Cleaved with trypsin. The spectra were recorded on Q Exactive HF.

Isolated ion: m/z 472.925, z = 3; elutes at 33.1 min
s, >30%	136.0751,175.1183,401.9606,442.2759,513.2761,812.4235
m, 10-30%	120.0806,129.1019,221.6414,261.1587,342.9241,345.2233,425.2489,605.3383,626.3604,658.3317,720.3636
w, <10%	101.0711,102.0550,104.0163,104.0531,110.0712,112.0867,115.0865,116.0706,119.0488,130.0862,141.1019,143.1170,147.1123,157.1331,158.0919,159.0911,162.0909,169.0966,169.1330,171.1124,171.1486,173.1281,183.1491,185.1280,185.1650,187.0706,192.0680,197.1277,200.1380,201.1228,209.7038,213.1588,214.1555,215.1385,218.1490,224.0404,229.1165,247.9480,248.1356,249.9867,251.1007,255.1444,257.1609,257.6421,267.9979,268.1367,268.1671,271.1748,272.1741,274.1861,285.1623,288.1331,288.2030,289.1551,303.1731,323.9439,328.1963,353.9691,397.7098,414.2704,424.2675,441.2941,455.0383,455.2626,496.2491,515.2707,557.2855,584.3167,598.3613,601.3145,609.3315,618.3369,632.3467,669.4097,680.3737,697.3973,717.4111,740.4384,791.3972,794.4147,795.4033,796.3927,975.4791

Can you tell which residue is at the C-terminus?
Residue: arginine (R).

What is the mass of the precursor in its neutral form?
1415.753 Da, the result of (m/z minus 1.00728) times 3.

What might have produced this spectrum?
1. QRIDLADYPAVR: 99%

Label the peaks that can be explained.
101.0711 → a1+
112.0867 → imm R-NH3
136.0751 → imm Y
141.1019 → int. PA-CO
143.1170 → int. AV-CO
157.1331 → int. LA-CO
158.0919 → y1-NH3+
169.0966 → int. PA
171.1124 → int. AV
175.1183 → y1+
185.1280 → int. LA
187.0706 → int. AD
201.1228 → int. ID-CO
221.6414 → y4++
229.1165 → int. ID
248.1356 → b4-H2O++
257.1609 → y2-NH3+
268.1367 → b2-NH3+
268.1671 → int. PAV
274.1861 → y2+
285.1623 → b2+
303.1731 → y5++
328.1963 → y3-NH3+
345.2233 → y3+
397.7098 → b7-H2O++
424.2675 → y4-H2O+
425.2489 → y4-NH3+
442.2759 → y4+
496.2491 → b4-NH3+
513.2761 → b4+
598.3613 → a5+
605.3383 → y5+
609.3315 → b5-NH3+
626.3604 → b5+
680.3737 → b6-NH3+
697.3973 → b6+
720.3636 → y6+
791.3972 → y7+
794.4147 → b7-H2O+
795.4033 → b7-NH3+
812.4235 → b7+
975.4791 → b8+

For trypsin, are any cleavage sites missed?
Yes, 1; the enzyme did not cut after R2.

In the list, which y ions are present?
y1, y2, y3, y4, y5, y6 and y7.